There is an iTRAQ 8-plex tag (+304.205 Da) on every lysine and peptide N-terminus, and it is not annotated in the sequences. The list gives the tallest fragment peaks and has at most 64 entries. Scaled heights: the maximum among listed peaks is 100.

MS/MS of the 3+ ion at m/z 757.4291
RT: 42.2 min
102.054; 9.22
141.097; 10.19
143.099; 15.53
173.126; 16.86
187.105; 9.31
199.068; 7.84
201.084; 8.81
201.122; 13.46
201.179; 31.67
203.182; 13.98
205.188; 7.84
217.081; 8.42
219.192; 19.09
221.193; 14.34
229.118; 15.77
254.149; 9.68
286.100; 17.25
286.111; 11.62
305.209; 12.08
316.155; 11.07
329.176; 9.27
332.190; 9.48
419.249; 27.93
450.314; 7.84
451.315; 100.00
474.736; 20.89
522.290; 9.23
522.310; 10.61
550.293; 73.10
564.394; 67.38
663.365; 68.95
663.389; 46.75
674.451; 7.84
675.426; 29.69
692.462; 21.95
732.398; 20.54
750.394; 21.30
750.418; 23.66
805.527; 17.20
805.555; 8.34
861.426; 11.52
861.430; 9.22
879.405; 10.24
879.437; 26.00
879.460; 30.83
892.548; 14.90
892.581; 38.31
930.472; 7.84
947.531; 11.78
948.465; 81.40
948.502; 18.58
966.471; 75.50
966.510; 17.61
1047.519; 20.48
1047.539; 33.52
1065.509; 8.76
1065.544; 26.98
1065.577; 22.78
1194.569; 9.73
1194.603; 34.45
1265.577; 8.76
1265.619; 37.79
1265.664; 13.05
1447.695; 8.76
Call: NMLSESVEAISLQIK, secure, 99%
PTMs: only the fixed ones | Formula: C85[13C]14H172N24[15N]2O31S | Mass error: -7.0 ppm | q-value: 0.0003 | Protein match: ABC transporter ATPase (TEU_00075, A0A097QQV6) | Protein positions: 126-140 | Neutral mass: 2269.265 Da | Order taken from the database: none
Marked peaks:
ion	m/z
y1	451.315
y2	564.394
y3	692.462
y4	805.555
y5	892.581
b1	419.249
b2	550.293
b3	663.389
b4	750.418
b5	879.460
b6	966.471
b7	1065.544
b8	1194.603
b9	1265.619
y3-H2O	674.451
y3-NH3	675.426
b4-H2O	732.398
b5-H2O	861.430
b6-H2O	948.465
b7-H2O	1047.539
a2	522.310
int. LS-CO	173.126
int. LS	201.122
int. SE	217.081
int. VE	229.118
E immonium	102.054
intact tag	305.209

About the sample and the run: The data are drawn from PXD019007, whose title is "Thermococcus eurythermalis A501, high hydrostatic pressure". Sample from Thermococcus eurythermalis. Cells lysed in urea/thiourea/CHAPS, reduced, alkylated, acetone precipitated, trypsin digested, 8-plex iTRAQ labelled, pooled, SCX fractionated into 20 fractions; nano-LC C18 35 min gradient, TripleTOF 5600 IDA. Conditions of this sample: strain: A501; material: cells; medium: Thermococcales rich medium; genome: CP008887-CP008888. Protease for the digest: trypsin. The mass spectrometer was TripleTOF 5600.